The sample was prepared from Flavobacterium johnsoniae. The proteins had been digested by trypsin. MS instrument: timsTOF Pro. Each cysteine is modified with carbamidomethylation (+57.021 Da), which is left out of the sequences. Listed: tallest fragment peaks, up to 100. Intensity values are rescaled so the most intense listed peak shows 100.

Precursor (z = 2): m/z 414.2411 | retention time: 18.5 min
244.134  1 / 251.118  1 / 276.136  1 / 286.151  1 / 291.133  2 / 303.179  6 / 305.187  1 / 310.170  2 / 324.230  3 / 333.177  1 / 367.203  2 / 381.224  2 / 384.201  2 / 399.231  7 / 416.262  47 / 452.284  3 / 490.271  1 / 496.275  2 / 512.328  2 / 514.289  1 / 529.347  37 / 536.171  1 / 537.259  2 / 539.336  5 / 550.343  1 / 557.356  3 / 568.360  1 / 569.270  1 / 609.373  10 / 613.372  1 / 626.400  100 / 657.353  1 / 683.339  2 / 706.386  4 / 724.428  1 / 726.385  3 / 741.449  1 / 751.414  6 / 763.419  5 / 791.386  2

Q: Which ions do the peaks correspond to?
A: 286.151 -> y2-NH3, 303.179 -> y2, 305.187 -> y5-NH3(2+), 324.230 -> int PIL, 399.231 -> y3-NH3, 416.262 -> y3, 452.284 -> int PILQ, 512.328 -> y4-NH3, 529.347 -> y4, 609.373 -> y5-NH3, 626.400 -> y5

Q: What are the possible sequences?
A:
1) SNPILQR	high

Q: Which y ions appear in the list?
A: y2, y3, y4 and y5.

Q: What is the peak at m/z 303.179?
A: The ion y2 gives the peak at m/z 303.179; it corresponds to the last 2 residues (QR), charge 1+.

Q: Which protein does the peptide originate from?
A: Xaa-Pro aminopeptidase (BKM63_04625, A0A1J7CPI7), residues 168 to 174 (shared; other genes: 1).